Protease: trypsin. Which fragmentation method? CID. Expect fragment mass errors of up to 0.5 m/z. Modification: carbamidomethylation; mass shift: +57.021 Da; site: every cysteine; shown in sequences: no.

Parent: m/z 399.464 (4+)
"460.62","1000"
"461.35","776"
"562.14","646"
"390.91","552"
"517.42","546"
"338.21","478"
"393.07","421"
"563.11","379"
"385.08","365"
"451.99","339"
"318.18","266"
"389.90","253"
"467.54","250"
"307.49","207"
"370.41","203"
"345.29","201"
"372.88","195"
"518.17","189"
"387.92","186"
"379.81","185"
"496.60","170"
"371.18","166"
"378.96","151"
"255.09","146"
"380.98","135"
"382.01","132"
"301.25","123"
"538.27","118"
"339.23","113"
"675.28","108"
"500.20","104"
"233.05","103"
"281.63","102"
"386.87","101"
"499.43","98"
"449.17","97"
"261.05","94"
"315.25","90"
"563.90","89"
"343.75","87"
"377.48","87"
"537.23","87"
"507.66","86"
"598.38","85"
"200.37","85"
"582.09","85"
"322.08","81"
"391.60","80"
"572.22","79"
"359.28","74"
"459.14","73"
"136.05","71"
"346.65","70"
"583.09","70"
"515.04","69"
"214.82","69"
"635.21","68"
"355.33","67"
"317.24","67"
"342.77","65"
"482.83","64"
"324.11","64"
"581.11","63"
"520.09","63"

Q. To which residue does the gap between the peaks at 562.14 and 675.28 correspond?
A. That is a gap of 113.14, so it matches leucine or isoleucine (L/I) (residue mass 113.08).

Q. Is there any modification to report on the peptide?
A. Negative.

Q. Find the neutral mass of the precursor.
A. Result 1593.827 Da; calc: (m/z − 1.00728) × 4.

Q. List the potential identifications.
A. {"REYLLQYNDPKR": "85%"}

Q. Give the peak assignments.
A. 136.05 = Y immonium, 281.63 = b4^2, 338.21 = b5^2, 449.17 = b3, 460.62 = y7^2, 517.42 = y8^2, 562.14 = b4, 598.38 = b9^2, 675.28 = b5

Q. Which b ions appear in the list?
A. b3, b4, b5 and b9.